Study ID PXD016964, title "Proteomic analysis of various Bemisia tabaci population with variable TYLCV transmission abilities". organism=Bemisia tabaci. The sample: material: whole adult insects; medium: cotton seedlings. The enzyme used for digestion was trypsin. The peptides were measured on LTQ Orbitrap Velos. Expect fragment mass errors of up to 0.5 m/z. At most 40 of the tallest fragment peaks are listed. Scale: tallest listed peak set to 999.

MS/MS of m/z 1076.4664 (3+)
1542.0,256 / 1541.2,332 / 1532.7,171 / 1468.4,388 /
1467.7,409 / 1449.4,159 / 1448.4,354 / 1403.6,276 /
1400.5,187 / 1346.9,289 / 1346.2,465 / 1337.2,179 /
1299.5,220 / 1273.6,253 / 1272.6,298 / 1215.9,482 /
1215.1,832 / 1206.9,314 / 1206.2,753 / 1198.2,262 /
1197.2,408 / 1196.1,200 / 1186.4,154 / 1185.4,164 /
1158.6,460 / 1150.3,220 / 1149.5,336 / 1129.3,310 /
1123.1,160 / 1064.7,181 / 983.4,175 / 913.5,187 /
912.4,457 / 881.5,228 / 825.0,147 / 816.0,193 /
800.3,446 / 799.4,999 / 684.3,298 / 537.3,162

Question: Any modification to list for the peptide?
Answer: Yes, specifically methylthio (MMTS) blocking on C14 and methylthio (MMTS) blocking on C17.

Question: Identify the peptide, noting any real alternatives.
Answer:
1. GSDFETLHELGTIC[Methylthio]VMC[Methylthio]NDSAIDFNEFK (highly likely, 90%)

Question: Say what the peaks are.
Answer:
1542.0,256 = unknown / 1541.2,332 = b(27)++ / 1532.7,171 = unknown / 1468.4,388 = unknown /
1467.7,409 = b(26)++ / 1449.4,159 = y(12) isotope / 1448.4,354 = y(12) / 1403.6,276 = unknown /
1400.5,187 = b(13) / 1346.9,289 = y(23)++ / 1346.2,465 = b(24)++ / 1337.2,179 = b(24)-H2O++ /
1299.5,220 = y(11) / 1273.6,253 = unknown / 1272.6,298 = b(23)++ / 1215.9,482 = unknown /
1215.1,832 = b(22)++ / 1206.9,314 = unknown / 1206.2,753 = b(22)-H2O++ / 1198.2,262 = unknown /
1197.2,408 = unknown / 1196.1,200 = unknown / 1186.4,154 = unknown / 1185.4,164 = y(10) /
1158.6,460 = b(21)++ / 1150.3,220 = unknown / 1149.5,336 = b(21)-H2O++ / 1129.3,310 = b(10) /
1123.1,160 = b(20)++ / 1064.7,181 = unknown / 983.4,175 = y(8) / 913.5,187 = y(7) isotope /
912.4,457 = y(7) / 881.5,228 = b(16)-H2O++ / 825.0,147 = b(15)++ / 816.0,193 = b(15)-H2O++ /
800.3,446 = y(6) isotope / 799.4,999 = y(6) / 684.3,298 = y(5) / 537.3,162 = y(4)

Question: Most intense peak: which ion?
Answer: m/z 799.4 is y(6): the last 6 residues (DFNEFK), charge 1+.

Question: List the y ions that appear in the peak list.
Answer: y4, y5, y6, y7, y8, y10, y11, y12 and y23.

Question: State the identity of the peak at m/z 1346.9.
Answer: For m/z 1346.9, the assignment is y(23)++: the last 23 residues (TLHELGTICVMCNDSAIDFNEFK), charge 2+.

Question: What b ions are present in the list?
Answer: b10, b13, b15, b20, b21, b22, b23, b24, b26 and b27.